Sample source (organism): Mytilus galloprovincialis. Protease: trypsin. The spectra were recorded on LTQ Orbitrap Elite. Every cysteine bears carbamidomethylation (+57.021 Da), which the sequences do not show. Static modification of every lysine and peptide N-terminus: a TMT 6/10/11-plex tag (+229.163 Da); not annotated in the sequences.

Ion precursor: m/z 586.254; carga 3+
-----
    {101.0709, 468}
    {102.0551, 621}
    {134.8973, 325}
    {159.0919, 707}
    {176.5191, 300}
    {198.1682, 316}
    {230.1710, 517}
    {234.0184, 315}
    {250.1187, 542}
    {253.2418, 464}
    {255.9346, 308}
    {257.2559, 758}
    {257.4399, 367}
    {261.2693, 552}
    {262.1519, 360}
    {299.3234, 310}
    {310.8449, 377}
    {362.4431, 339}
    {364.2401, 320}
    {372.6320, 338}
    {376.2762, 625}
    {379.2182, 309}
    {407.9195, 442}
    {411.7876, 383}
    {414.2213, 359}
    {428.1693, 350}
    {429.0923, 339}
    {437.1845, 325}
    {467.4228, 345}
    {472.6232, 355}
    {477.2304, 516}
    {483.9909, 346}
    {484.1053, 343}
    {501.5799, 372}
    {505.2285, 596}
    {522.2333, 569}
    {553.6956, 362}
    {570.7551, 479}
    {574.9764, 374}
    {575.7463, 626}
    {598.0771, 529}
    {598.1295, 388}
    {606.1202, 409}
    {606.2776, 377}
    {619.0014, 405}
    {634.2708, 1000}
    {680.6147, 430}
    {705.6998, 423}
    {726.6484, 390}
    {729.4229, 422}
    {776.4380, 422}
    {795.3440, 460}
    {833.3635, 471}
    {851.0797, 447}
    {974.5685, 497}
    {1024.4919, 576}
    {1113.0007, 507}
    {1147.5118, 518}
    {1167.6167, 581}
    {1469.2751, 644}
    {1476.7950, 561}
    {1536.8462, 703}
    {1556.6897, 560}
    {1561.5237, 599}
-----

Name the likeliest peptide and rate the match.
DCEQAESWMESR - almost certain

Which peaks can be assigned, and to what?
{"b3": 634.2708, "imm(W)": 159.0919, "imm(E)": 102.0551, "b2": 505.2285, "y4": 522.2333, "intact tag": 230.1710, "a2": 477.2304, "b5": 833.3635, "imm(Q)": 101.0709, "y6": 795.3440, "a3": 606.2776, "y2": 262.1519}

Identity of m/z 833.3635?
Peak at m/z 833.3635, assigned b5: the first 5 residues (DCEQA), charge 1+.

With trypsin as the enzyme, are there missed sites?
No, none.

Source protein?
Spectrin alpha (MGAL_10B045158, A0A8B6D810), residues 1412 to 1423.